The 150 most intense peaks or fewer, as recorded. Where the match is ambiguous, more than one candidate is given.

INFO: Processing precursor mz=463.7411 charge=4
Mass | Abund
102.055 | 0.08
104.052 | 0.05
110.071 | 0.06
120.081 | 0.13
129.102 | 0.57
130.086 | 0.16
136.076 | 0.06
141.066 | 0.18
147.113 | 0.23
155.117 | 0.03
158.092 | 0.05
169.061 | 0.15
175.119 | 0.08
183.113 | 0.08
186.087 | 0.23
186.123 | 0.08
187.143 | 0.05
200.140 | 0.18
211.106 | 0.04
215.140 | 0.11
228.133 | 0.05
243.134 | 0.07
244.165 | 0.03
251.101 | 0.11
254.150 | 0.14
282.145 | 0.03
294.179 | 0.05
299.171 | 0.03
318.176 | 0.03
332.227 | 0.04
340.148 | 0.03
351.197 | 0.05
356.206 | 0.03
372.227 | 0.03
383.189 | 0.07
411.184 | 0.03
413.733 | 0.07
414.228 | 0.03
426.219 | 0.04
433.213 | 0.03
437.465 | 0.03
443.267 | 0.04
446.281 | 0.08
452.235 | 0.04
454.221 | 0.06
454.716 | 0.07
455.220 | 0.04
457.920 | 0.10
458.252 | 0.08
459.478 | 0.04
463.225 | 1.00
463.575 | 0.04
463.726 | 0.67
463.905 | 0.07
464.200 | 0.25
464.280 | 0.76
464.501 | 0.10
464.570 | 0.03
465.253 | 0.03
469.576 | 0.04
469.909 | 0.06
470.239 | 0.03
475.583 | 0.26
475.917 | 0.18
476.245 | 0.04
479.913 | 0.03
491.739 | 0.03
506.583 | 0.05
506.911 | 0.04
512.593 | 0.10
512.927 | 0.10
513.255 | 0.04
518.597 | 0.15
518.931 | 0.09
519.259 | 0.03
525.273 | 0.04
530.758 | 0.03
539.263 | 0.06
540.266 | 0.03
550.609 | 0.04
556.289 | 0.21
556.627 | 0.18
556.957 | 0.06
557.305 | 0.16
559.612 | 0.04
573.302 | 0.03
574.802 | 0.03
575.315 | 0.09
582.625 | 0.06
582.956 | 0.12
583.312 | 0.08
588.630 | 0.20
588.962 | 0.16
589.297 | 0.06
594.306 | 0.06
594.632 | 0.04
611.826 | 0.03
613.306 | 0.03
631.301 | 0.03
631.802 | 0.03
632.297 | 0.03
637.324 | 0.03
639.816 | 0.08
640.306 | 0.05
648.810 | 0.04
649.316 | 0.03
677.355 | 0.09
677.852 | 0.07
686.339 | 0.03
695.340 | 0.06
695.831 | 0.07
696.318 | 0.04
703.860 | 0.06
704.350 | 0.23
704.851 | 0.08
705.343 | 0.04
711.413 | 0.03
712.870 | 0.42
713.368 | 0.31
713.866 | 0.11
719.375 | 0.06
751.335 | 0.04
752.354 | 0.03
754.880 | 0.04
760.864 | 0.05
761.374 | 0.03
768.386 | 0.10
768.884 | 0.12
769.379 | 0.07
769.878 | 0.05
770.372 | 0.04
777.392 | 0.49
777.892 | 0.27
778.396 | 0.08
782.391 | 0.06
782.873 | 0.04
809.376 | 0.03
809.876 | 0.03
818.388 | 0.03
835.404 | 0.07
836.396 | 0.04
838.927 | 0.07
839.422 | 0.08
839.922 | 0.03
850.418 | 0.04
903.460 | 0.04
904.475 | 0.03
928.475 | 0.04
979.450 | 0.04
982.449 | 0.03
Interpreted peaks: 147.11 y1, 332.23 y3, 575.32 y5, 704.35 y6, 835.40 y7, 491.74 y8++, 677.36 y11++, 712.87 y12++, 475.58 y12+++, 777.39 y13++, 518.60 y13+++, 556.29 y14+++, 594.31 y15+++, 186.09 b2, 299.17 b3, 574.80 b10++, 760.86 b13++, 129.10 y1-H2O, 130.09 y1-NH3, 557.31 y5-H2O, 703.86 y12-H2O++, 768.39 y13-H2O++, 768.88 y13-NH3++, 169.06 b2-NH3, 282.15 b3-NH3, 411.18 b4-NH3, 752.35 b13-NH3++, 158.09 a2, 459.48 precursor-NH3++++, 186.12 internal-GK, 200.14 internal-NL-CO, 215.14 internal-LE-CO, 228.13 internal-NL, 243.13 internal-LE, 102.06 immonium E, 104.05 immonium M, 120.08 immonium F, 475.92 y12+++ isotope, 518.93 y13+++ isotope, 556.63 y14+++ isotope, 556.96 y14+++ 2nd isotope, 677.85 y11++ isotope, 713.37 y12++ isotope, 713.87 y12++ 2nd isotope, 769.38 y13-NH3++ isotope, 769.88 y13-NH3++ 2nd isotope, 777.89 y13++ isotope, 778.40 y13++ 2nd isotope
Potential peptides:
1. ANLEASRKFMEENGKK - near certain, 99%
Formula: C78H130N24O26S
Theoretical neutral mass: 1850.9309 Da
Intensity explained: 45%
Bond coverage: 11 of 15
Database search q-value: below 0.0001
Source protein: Peptidyl-prolyl cis-trans isomerase (Amuc_1282, B2URM2)
Protein positions: 120-135
Species: Akkermansia muciniphila
Observed mass: 1850.935 Da

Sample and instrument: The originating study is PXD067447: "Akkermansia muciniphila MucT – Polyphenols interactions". Species of origin: Akkermansia muciniphila ATCC BAA-835. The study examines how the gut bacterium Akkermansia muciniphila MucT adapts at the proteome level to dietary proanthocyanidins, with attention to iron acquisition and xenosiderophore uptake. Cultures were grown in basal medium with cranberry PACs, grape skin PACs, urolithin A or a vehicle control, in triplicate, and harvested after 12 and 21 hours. Recorded for this sample: strain: MucT (ATCC BAA-835); material: cells; medium: basal medium; treatment: vehicle control; time: 12 h. The proteins had been digested by trypsin. Acquired on Orbitrap Exploris 480 with HCD.